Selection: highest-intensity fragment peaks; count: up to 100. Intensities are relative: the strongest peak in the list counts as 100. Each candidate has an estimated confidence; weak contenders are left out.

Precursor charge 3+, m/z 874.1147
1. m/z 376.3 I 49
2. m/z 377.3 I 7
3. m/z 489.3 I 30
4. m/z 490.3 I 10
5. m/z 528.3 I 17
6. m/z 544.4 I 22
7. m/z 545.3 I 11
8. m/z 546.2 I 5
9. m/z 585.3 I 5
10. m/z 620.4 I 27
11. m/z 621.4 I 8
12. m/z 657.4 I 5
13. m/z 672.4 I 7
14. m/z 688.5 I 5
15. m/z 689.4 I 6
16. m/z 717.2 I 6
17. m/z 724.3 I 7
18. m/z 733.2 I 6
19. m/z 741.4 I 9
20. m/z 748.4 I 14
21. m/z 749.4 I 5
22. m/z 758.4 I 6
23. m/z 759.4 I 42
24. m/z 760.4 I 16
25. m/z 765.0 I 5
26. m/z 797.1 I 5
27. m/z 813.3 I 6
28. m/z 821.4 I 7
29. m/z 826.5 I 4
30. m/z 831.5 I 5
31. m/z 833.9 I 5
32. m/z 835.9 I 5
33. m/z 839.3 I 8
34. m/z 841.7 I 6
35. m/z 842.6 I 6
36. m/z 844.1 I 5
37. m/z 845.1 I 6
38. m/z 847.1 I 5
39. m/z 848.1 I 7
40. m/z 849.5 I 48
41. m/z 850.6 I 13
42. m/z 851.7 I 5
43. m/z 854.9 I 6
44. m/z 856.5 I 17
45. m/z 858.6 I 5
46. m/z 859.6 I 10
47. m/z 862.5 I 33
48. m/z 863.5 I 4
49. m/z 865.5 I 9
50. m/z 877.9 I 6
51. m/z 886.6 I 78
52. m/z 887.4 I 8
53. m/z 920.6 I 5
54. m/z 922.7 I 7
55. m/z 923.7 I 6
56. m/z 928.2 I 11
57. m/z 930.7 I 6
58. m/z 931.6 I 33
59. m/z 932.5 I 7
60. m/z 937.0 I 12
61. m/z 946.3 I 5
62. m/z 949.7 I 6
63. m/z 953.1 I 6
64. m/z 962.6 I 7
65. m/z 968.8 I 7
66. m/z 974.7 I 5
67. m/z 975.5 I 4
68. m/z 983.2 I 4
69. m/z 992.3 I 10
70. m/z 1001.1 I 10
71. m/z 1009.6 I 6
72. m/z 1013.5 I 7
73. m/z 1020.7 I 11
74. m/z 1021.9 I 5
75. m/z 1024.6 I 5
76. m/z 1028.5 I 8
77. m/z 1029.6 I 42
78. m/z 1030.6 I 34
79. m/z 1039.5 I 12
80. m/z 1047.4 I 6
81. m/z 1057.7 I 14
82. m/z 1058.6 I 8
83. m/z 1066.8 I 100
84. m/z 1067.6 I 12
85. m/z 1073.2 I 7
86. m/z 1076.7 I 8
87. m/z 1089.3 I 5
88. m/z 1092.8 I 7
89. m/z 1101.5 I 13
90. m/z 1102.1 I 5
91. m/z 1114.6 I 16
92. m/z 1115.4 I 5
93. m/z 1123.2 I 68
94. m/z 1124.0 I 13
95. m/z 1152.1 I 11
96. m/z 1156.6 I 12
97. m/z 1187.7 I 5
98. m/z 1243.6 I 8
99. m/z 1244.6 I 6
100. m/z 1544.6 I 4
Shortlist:
#1 [TMT6plex]-AAGVGSSPGDQSGDENITQMLK[TMT6plex] (prob. 0.99)
Mods: a TMT 6/10/11-plex tag on the N-terminus and a TMT 6/10/11-plex tag on K22 | Chemical formula: C103[13C]8H184N28[15N]2O40S | Explained intensity: 57% | Protein's organism: Homo sapiens | Order not fixed by the main ion series: A1-V4, G9-D10, G13-E15
Assigned peaks:
376.3 y1
377.3 y1 iso1
489.3 y2
490.3 y2 iso1
528.3 b4
585.3 b5
620.4 y3
621.4 y3 iso1
672.4 b6
741.4 b7-H2O
748.4 y4
749.4 y4 iso1
759.4 b7
760.4 b7 iso1
797.1 y12++
831.5 y5-H2O
849.5 y5
850.6 y5 iso1
856.5 b8
886.6 b17++
928.2 b18-H2O++
931.6 y15++
937.0 b18++
962.6 y6
1001.1 b19++
1028.5 b10
1057.7 b20-H2O++
1066.8 b20++
1076.7 y7
1123.2 b21++
1156.6 b11
1187.7 y8-H2O
1243.6 b12
1244.6 b12 iso1
1544.6 b15

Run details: The material is from Homo sapiens. The study engineers an Fc-based transport vehicle binding CD98hc (SLC3A2) to carry antibodies across the blood-brain barrier, and characterises its kinetics and biodistribution in knock-in mice and cynomolgus monkeys. These runs are TMT-multiplexed proteomics of isolated brain vessels (capillaries), likely used to profile membrane transporter targets such as CD98hc at the blood-brain barrier. The runs are two TMT sets, each split into 8 high-pH fractions. Digest: trypsin. Precursors were fragmented using CID; instrument: Orbitrap Fusion. Fragment masses are of low resolution, good to about 0.5 m/z.